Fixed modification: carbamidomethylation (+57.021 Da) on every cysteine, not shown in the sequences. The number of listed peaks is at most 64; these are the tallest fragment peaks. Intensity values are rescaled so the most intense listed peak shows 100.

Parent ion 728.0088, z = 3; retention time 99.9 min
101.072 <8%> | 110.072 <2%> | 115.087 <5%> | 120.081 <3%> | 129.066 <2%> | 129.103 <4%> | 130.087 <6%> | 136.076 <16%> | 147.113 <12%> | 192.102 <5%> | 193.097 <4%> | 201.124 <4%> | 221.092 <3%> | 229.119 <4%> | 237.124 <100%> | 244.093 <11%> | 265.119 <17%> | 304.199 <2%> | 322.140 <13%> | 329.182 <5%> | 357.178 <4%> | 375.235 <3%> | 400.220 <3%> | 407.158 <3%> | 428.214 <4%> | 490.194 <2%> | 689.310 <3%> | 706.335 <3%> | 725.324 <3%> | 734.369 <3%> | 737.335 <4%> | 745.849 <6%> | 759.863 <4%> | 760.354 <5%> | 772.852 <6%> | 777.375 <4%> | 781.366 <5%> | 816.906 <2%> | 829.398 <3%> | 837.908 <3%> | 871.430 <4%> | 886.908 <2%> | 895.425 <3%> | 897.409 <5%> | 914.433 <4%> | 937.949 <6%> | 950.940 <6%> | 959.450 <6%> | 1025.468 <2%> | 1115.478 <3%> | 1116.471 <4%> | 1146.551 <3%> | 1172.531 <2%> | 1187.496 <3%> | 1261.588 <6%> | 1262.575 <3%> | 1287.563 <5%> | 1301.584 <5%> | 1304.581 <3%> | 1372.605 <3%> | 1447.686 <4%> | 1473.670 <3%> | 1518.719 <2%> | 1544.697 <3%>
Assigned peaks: {"237.124": "a2", "265.119": "b2", "136.076": "imm Y", "322.140": "b3", "147.113": "y1", "244.093": "GAD internal", "101.072": "imm Q", "950.940": "y18-NH3++", "772.852": "y14-NH3++", "130.087": "y1-NH3", "959.450": "y18++", "745.849": "y13++", "1287.563": "y11-NH3", "781.366": "y14++", "897.409": "y8-NH3", "760.354": "y7-NH3", "129.103": "y1-H2O", "737.335": "y13-NH3++", "777.375": "y7", "193.097": "YG-CO internal", "357.178": "GADL internal", "914.433": "y8", "201.124": "DL-CO internal", "229.119": "DL internal", "221.092": "YG internal", "1304.581": "y11", "706.335": "y6", "1473.670": "y13-NH3", "375.235": "y3", "120.081": "imm F", "689.310": "y6-NH3", "1544.697": "y14-NH3", "895.425": "y16++", "829.398": "y15-NH3++", "837.908": "y15++", "407.158": "YGAD internal", "129.066": "GA internal", "110.072": "imm H", "490.194": "b5-H2O", "1172.531": "y10-NH3", "886.908": "y16-NH3++", "304.199": "y2", "1025.468": "y9-NH3"}
Putative IDs:
  TYGADLASVDFQHASEDAR[Deamidated]K, 99%
Mods: citrullination on R19 | Error: +3.3 ppm | Intensity explained: 80% | From protein: Leukocyte elastase inhibitor (SERPINB1, P30740) | Order not fixed by the main ion series: T1-Y2, S8-V9, D10-Q12, S15-D17

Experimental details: organism=Homo sapiens. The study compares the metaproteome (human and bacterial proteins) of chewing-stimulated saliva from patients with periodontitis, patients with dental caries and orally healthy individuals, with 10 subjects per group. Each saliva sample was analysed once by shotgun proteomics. Experimental condition: material: stimulated saliva; extract: LysC and trypsin digest; method: nano-LC C18 reversed phase, Q Exactive HF, top12 DDA HCD. Protease: trypsin. Fragmentation technique: HCD.